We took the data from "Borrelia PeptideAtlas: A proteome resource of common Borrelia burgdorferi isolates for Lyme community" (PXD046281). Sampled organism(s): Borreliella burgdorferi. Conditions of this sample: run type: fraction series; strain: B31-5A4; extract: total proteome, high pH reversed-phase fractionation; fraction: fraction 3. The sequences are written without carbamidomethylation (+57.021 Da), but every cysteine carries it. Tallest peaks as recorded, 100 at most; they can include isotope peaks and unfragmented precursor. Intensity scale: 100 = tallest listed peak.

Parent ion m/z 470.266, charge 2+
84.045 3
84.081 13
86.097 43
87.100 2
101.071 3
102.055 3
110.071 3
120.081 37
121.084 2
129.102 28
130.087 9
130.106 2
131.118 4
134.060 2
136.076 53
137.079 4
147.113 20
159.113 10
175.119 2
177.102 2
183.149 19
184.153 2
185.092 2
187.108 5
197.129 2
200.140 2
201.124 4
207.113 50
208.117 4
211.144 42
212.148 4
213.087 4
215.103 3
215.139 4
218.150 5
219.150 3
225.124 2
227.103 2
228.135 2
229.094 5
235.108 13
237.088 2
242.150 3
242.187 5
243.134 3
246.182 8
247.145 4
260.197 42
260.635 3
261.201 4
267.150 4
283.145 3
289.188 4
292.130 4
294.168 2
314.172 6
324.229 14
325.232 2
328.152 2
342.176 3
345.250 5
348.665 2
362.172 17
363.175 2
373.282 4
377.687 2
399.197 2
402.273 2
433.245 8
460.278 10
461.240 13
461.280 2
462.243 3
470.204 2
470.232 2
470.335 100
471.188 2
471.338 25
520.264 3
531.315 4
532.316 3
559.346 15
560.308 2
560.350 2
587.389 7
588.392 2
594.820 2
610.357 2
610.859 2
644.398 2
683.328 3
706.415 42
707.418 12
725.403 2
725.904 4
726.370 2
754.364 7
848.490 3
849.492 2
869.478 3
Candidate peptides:
1) KKT[Phospho]ELLK (prob. 99%)
Theoretical neutral mass: 938.5202 Da
Cleavages seen: 4 of 6
Observed mass: 938.517 Da
Order not shown by the fragments: T3-E4
Explained peaks: 84.045 [imm. E-H2O], 84.081 [imm. K-NH3], 86.097 [imm. L/I], 87.100 [imm. L/I isotope], 102.055 [imm. E], 129.102 [y1-H2O+], 130.087 [y1-NH3+], 130.106 [y1-H2O+ isotope], 147.113 [y1+], 242.187 [y2-H2O+], 260.197 [y2+], 261.201 [y2+ isotope], 342.176 [y5++], 373.282 [y3+]